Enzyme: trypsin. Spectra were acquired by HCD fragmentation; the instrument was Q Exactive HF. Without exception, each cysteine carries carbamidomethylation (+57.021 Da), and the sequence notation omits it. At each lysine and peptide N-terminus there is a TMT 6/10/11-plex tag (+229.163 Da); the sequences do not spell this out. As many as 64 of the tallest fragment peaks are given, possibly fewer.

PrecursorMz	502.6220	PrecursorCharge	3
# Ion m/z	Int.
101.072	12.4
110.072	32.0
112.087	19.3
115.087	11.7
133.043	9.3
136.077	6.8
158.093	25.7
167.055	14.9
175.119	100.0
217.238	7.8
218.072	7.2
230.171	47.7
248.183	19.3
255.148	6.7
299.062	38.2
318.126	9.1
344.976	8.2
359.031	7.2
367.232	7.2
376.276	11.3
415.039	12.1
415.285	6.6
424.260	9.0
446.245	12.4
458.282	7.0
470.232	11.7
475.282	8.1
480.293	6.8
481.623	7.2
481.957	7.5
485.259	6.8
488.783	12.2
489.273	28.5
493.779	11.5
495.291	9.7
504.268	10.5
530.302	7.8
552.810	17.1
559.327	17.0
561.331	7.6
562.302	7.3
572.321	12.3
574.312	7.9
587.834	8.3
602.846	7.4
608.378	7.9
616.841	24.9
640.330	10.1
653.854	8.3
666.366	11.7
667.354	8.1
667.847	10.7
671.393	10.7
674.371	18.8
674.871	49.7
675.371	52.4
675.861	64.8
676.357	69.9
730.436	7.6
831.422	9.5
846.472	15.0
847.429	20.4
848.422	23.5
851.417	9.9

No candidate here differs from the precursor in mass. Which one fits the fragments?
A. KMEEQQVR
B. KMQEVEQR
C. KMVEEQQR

(A)

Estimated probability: 0.98
Explained peaks: 175.119 = y1 +R | 530.302 = y4 +QQV | 424.260 = b3(2+) +KME | 488.783 = b4(2+) +E | 552.810 = b5(2+) +Q | 616.841 = b6(2+) +Q | 158.093 = y1-17 | 101.072 = immonium Q | 112.087 = immonium R-17 | 230.171 = whole tag